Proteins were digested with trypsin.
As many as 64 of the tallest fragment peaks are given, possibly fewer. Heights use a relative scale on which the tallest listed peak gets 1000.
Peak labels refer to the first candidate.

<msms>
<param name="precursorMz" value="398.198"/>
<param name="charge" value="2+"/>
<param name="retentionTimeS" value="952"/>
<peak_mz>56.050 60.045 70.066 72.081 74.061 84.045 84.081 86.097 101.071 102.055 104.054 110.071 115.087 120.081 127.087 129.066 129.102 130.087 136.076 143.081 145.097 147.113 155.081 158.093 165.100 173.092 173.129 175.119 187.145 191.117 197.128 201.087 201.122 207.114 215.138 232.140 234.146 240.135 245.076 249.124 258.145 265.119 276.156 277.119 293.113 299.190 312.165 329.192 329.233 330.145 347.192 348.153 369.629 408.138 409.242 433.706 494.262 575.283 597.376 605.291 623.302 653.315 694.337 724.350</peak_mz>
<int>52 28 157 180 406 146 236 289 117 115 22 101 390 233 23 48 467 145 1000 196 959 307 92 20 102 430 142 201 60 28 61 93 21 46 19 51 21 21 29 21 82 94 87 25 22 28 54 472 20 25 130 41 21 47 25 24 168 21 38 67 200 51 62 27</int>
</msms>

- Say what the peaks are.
  y1 +K	147.113
y2 +E	276.156
y3 +A	347.192
y4 +F	494.262
y5 +E	623.302
y6 +A	694.337
b2 +TA	173.092
y1-H2O	129.102
y1-NH3	130.087
y2-H2O	258.145
y5-H2O	605.291
b2-H2O	155.081
a1	74.061
a2	145.097
internal AEF-H2O	330.145
internal AEF	348.153
imm(E-H2O)	84.045
imm(K-NH3)	84.081
imm(E)	102.055
imm(F)	120.081

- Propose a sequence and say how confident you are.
  TAEFAEK (99%)

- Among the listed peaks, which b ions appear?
  b2.